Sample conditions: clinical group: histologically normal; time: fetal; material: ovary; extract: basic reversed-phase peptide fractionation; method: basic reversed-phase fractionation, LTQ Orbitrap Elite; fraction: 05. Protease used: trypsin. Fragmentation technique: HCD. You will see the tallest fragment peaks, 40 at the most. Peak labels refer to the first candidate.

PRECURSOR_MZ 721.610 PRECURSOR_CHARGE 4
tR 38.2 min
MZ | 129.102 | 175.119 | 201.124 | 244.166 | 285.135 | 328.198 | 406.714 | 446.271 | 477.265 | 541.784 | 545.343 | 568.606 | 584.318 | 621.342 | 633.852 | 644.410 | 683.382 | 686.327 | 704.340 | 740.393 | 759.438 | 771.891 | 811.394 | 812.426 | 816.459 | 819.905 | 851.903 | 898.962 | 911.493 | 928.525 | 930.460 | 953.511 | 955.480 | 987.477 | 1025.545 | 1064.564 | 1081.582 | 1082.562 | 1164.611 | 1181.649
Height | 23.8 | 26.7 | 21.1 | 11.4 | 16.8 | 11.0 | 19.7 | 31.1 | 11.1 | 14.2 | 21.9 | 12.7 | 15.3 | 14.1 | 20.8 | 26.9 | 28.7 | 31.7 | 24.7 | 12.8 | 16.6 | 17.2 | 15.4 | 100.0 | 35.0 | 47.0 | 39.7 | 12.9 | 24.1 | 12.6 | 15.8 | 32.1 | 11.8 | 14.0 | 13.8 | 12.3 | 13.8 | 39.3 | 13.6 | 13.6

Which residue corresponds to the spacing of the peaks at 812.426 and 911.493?
The two peaks differ by 99.067; this matches valine (V), residue mass 99.068.

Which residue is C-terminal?
Arginine (R).

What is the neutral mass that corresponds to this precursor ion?
A neutral mass of 2882.411 Da follows from (m/z − 1.00728) × 4.

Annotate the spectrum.
ion	m/z
y1+	175.119
y4+	446.271
y5+	545.343
y6+	644.410
y7+	759.438
y8+	816.459
y9+	953.511
y9++	477.265
y10+	1081.582
y12++	633.852
y14++	771.891
y15++	851.903
b5+	584.318
b6+	683.382
b7+	812.426
b7++	406.714
b8+	911.493
b9+	1025.545
b10+	1082.562
b10++	541.784
y15-CH4SO++	819.905
b10-H2O+	1064.564
b11-NH3+	1164.611

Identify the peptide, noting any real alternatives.
AQDRIVEVNGVC[+57.0215]M[+15.9949]EGKQHGDVVSAIR (prob. 99%)